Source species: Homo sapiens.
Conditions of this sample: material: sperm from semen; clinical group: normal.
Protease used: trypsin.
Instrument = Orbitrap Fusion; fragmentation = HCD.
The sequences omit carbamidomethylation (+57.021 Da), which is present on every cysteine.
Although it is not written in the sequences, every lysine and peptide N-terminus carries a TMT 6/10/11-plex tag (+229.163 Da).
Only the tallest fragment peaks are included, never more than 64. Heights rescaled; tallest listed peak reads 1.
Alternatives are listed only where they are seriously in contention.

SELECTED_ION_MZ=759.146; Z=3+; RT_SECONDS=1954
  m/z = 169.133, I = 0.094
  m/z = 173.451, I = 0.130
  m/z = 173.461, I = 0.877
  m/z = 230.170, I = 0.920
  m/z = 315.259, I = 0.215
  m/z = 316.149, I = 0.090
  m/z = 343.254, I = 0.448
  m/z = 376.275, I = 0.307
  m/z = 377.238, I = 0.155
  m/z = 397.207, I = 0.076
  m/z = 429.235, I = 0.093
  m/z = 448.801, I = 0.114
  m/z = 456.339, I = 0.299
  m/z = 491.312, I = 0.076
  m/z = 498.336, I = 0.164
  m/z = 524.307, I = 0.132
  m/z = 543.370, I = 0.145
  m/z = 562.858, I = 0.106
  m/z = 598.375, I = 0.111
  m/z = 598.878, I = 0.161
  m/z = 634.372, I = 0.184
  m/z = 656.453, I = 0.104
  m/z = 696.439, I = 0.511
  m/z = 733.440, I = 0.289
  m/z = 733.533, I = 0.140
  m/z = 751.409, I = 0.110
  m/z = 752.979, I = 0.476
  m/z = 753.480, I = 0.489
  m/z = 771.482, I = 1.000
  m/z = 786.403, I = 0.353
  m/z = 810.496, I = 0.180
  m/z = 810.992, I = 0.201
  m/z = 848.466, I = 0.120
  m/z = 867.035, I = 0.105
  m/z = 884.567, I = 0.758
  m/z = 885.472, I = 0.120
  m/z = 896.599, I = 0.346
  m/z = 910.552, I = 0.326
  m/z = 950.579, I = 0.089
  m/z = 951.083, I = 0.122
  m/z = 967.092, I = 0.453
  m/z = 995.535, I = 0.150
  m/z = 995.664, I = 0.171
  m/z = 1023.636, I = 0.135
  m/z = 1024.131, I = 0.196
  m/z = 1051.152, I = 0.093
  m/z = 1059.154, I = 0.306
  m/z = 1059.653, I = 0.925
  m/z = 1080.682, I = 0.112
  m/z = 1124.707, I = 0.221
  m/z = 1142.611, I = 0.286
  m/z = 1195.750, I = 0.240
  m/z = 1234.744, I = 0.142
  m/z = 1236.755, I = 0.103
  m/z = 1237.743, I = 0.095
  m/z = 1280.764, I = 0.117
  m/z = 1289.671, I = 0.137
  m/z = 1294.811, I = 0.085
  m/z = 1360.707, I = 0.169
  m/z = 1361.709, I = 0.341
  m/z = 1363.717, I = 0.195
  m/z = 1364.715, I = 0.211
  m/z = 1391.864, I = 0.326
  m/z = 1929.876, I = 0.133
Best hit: IISLDLPVAEVYKK (0.99)
PTMs: only the fixed ones
Elemental formula: C99[13C]12H186N19[15N]3O27
Monoisotopic mass: 2274.4171 Da
Matched intensity: 61%
Bond coverage: 13 of 13
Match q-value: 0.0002
Protein's organism: Homo sapiens
Neutral mass: 2274.416 Da
Residues the ladder does not order: none
Fragment assignments: y1 at 376.275, y2 at 733.533, y3 at 896.599, y3++ at 448.801, y4 at 995.664, y4++ at 498.336, y5 at 1124.707, y5++ at 562.858, y6 at 1195.750, y6++ at 598.375, y7 at 1294.811, y8 at 1391.864, y8++ at 696.439, y9++ at 752.979, y10++ at 810.496, y11++ at 867.035, y12++ at 910.552, y13++ at 967.092, b1 at 343.254, b2 at 456.339, b3 at 543.370, b4 at 656.453, b5 at 771.482, b6 at 884.567, b8 at 1080.682, b10 at 1280.764, b13++ at 950.579, a1 at 315.259, internal SLD at 316.149, internal PVAE at 397.207, internal ISLD at 429.235, cleaved tag at 230.170, y6++ iso1 at 598.878, y9++ iso1 at 753.480, y10++ iso1 at 810.992, b13++ iso1 at 951.083
Likely co-fragmented peptide: FFFDVGSNK [z=2] - b2 at 524.307, y4 at 634.372, y5 at 733.440, b4 at 786.403, y6 at 848.466, b5 at 885.472, y7 at 995.535, y8 at 1142.611